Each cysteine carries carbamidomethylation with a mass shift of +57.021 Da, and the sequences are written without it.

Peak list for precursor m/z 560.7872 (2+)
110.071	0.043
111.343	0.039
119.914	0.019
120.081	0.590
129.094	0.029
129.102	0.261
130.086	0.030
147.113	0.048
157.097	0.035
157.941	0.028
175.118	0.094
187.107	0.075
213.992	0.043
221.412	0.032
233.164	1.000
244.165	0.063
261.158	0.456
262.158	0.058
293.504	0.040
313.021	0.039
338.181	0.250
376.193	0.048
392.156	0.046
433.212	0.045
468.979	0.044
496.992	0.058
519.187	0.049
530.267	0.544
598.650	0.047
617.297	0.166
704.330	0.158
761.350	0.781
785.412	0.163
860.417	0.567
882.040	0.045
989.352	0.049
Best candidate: FLVGSSPGGSGR [99%]
Modified residues: none | Elemental formula: C48H77N15O16 | Calculated monoisotopic mass: 1119.5673 Da | Error: -6.6 ppm | Intensity explained: 78% | Measured neutral mass: 1119.560 Da | Order not fixed by the main ion series: F1-L2, G9-G11
Ions assigned: immonium F (120.081); int(VG-CO) (129.102); int(VG) (157.097); y1 (175.118); a2 (233.164); b2 (261.158); y4 (376.193); y5 (433.212); y6 (530.267); y7 (617.297); y8 (704.330); y9 (761.350); y10 (860.417)

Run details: Origin (species): Homo sapiens. Fragmentation: HCD.